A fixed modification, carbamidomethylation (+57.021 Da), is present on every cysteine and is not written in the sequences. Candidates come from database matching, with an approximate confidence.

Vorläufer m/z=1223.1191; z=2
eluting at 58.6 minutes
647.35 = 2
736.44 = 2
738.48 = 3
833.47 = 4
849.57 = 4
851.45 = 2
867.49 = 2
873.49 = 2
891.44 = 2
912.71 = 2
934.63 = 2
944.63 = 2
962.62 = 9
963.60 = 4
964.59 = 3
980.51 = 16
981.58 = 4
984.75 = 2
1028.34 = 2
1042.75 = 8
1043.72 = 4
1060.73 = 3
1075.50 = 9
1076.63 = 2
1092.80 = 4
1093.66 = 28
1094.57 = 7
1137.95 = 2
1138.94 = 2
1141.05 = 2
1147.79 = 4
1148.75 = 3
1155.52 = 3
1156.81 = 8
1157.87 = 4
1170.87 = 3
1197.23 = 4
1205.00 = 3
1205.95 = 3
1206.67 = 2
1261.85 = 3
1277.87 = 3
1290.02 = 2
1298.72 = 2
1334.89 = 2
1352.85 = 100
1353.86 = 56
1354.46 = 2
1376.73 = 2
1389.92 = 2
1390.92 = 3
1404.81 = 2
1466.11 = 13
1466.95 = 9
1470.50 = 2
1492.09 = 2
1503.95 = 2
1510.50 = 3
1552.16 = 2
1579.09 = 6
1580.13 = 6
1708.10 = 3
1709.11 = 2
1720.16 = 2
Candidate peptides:
1. AMQ[+0.9840]DAGYEIIPVNPTIDEALGVK 80%
Fragment matches: 1352.85 (y13) | 1353.86 (y13 iso1) | 1093.66 (b10) | 980.51 (b9) | 1466.11 (y14) | 1075.50 (b10-H2O) | 1466.95 (y14 iso1) | 962.62 (b9-H2O) | 1042.75 (y10) | 1156.81 (y11) | 1094.57 (b10 iso1) | 1580.13 (y15 iso1) | 1579.09 (y15) | 849.57 (b8-H2O) | 1157.87 (y11 iso1) | 981.58 (b9 iso1) | 1043.72 (y10 iso1) | 738.48 (b7) | 1708.10 (y16) | 867.49 (b8) | 1334.89 (y13-H2O) | 1709.11 (y16 iso1)

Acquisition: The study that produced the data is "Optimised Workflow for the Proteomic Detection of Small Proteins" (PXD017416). The sample was obtained from Bacillus subtilis subsp. subtilis str. 168. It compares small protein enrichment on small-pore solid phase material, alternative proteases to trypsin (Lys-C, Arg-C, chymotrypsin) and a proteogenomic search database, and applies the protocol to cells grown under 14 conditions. The sample: strain: 168 trp+; material: cells (intracellular proteins); extract: Lys-C digest; method: LTQ Orbitrap Elite, CID. The protease here was trypsin. Dissociation method: CID. Fragment tolerance: 0.5 m/z.